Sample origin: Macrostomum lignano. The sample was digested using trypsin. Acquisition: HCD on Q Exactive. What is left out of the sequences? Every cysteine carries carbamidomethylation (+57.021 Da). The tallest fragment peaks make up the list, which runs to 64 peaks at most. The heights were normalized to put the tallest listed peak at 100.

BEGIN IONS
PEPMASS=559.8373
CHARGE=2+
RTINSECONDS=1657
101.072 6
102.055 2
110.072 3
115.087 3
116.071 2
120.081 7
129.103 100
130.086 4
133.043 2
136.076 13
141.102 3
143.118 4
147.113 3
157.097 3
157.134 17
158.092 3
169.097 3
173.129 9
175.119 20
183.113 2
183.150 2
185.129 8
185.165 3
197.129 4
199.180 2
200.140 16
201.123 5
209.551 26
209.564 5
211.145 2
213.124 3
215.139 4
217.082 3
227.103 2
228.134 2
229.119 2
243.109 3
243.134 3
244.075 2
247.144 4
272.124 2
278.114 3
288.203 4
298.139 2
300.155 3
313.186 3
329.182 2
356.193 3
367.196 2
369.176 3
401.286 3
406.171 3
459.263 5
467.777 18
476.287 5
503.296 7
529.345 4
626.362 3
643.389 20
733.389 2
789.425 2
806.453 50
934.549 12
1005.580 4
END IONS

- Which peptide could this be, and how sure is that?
  LAKYNQLLR
Certainty: 0.99

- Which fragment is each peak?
  - 175.12: y1
- 288.20: y2
- 401.29: y3
- 529.35: y4
- 643.39: y5
- 806.45: y6
- 934.55: y7
- 467.78: y7(2+)
- 1005.58: y8
- 503.30: y8(2+)
- 185.13: b2
- 476.29: b4
- 158.09: y1-17
- 626.36: y5-17
- 789.43: y6-17
- 459.26: b4-17
- 157.13: a2
- 200.14: int(AK)
- 243.11: int(NQ)
- 278.11: int(YN)
- 356.19: int(NQL)
- 406.17: int(YNQ)
- 101.07: Imm-Q
- 136.08: Imm-Y

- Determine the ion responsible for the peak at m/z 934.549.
  mz=934.549; ion=y7; description=the last 7 residues (KYNQLLR), charge 1+

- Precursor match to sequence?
  Against the calculated m/z of 559.8377, the error is -0.7 ppm.

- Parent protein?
  Enolase (A0A1I8GJC7), residues 404 to 412 (other genes whose proteins hold it: 2).